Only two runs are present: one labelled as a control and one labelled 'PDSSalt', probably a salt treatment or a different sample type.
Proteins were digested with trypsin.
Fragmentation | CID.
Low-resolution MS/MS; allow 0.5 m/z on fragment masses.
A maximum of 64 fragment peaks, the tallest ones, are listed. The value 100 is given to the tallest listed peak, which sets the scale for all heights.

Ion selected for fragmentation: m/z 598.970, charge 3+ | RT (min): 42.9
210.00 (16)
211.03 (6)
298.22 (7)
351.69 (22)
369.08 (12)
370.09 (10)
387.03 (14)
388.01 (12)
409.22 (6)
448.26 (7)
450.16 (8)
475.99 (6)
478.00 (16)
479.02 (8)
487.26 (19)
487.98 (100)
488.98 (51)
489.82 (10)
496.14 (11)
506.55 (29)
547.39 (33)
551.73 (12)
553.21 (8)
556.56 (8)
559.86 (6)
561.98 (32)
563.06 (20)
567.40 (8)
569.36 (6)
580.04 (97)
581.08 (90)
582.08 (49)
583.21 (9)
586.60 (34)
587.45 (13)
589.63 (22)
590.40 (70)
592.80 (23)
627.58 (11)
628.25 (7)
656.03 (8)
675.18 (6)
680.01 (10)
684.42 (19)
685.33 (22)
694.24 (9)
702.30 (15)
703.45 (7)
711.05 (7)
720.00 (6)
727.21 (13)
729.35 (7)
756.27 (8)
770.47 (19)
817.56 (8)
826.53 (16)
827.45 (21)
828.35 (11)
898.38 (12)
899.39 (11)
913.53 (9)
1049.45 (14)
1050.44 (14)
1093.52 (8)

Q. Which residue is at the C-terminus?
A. Arginine (R)

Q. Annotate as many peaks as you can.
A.
y6+ 702.30
y6++ 351.69
y7+ +D 817.56
y7++ 409.22
y9++ +AS 487.98
y12++ +AAH 628.25
y14++ +AL 720.00
y15++ +T 770.47
y16+++ +L 551.73
b12+ 1093.52
b12++ 547.39
y4-NH3+ 487.26
y6-NH3+ 685.33
y13++ or y6-H2O+ 684.42
y6+ isotope 703.45

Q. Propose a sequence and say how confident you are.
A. AALTALAAHASDPTEAER - confident

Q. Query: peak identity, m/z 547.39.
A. Identity of m/z 547.39: b12++ - the first 12 residues (AALTALAAHASD), charge 2+.

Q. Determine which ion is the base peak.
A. The peak at m/z 487.98 belongs to y9++, i.e. the last 9 residues (ASDPTEAER), charge 2+.

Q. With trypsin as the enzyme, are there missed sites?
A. Zero missed sites.